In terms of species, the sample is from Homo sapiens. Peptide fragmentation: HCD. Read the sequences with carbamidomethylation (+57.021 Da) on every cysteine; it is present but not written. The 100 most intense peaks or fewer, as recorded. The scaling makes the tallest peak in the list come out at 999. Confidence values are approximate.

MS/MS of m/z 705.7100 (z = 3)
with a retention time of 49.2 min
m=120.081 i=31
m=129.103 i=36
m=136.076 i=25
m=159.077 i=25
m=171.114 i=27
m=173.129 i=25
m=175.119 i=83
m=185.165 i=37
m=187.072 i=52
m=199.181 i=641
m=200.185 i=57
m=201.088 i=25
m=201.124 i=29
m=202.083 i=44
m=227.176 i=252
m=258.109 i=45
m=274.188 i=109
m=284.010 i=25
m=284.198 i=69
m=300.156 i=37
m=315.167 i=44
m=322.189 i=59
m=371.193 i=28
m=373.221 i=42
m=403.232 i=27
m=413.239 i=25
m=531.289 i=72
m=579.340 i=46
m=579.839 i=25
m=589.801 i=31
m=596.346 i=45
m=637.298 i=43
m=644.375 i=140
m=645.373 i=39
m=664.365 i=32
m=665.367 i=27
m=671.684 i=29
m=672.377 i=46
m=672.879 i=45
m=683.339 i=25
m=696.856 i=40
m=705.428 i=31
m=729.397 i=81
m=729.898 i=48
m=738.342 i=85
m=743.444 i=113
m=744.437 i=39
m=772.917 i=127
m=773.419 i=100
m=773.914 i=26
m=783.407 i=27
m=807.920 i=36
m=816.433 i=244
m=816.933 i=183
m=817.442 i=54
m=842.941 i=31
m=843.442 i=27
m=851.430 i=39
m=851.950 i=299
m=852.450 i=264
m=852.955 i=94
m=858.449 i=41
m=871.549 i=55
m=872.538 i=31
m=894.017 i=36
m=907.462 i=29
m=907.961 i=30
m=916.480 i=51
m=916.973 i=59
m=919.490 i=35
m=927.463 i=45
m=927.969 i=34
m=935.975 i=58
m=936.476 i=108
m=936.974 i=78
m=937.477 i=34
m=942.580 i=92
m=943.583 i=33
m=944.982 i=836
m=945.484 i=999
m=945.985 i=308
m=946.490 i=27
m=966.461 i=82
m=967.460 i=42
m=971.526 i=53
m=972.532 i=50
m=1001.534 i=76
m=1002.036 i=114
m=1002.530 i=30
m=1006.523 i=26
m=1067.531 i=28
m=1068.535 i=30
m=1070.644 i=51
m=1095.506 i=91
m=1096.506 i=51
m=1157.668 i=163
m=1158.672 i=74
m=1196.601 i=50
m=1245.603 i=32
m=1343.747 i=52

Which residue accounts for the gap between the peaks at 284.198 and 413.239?
The gap amounts to 129.041; the matching residue is glutamate (E) at residue mass 129.043.

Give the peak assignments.
743.44: y6, 871.55: y7, 942.58: y8, 1070.64: y9, 1157.67: y10, 579.34: y10++, 1343.75: y11, 672.38: y11++, 729.40: y12++, 772.92: y13++, 816.43: y14++, 851.95: y15++, 916.48: y16++, 944.98: y17++, 1001.53: y18++, 227.18: b2, 284.20: b3, 413.24: b4, 807.92: y14-NH3++, 842.94: y15-H2O++, 907.46: y16-H2O++, 935.98: y17-H2O++, 936.48: y17-NH3++, 199.18: a2, 159.08: int(AS), 171.11: int(LG), 187.07: int(GE), 201.09: int(EA), 202.08: int(SN), 258.11: int(QE), 300.16: int(LGE), 371.19: int(LQE), 200.19: a2 isotope, 579.84: y10++ isotope, 672.88: y11++ isotope, 729.90: y12++ isotope, 773.42: y13++ isotope, 773.91: y13++ 2nd isotope, 816.93: y14++ isotope, 817.44: y14++ 2nd isotope, 843.44: y15-H2O++ isotope, 852.45: y15++ isotope, 852.96: y15++ 2nd isotope, 907.96: y16-H2O++ isotope, 936.97: y17-NH3++ isotope, 937.48: y17-NH3++ 2nd isotope, 943.58: y8 isotope, 945.48: y17++ isotope, 945.99: y17++ 2nd isotope, 946.49: y17++ 3rd isotope, 1002.04: y18++ isotope, 1002.53: y18++ 2nd isotope, 1158.67: y10 isotope

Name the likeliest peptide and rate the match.
LLGEASSNWSQAKRVLQEV
Assignment confidence: good

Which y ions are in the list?
y6, y7, y8, y9, y10, y11, y12, y13, y14, y15, y16, y17 and y18.

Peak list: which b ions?
b2, b3 and b4.